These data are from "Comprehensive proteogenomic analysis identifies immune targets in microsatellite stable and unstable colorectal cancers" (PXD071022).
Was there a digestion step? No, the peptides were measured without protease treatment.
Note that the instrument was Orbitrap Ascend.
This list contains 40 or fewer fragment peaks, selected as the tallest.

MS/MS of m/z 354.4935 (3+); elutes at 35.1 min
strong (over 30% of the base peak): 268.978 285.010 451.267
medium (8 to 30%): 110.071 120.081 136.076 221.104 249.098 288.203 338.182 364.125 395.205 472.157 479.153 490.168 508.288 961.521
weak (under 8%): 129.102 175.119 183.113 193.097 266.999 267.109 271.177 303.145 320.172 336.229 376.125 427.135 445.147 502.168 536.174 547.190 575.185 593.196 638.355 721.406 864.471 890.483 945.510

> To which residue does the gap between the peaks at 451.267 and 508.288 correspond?
The observed gap, 57.021, agrees with the residue mass of glycine (G), 57.021.

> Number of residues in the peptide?
Number of residues: 9.

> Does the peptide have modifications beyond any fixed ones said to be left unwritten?
No.

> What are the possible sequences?
EHDDGGYRI [near certain]

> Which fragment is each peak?
- H immonium, 110.071
- Y immonium, 136.076
- b2-H2O, 249.098
- b2, 267.109
- y2-NH3, 271.177
- y2, 288.203
- b3-H2O, 364.125
- y3, 451.267
- b4-H2O, 479.153
- y4, 508.288
- b5-H2O, 536.174
- b6-H2O, 593.196

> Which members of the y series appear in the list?
y2, y3 and y4.

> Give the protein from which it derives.
tRNA:m(4)X modification enzyme TRM13 homolog (TRMT13, Q9NUP7), residues 399 to 407.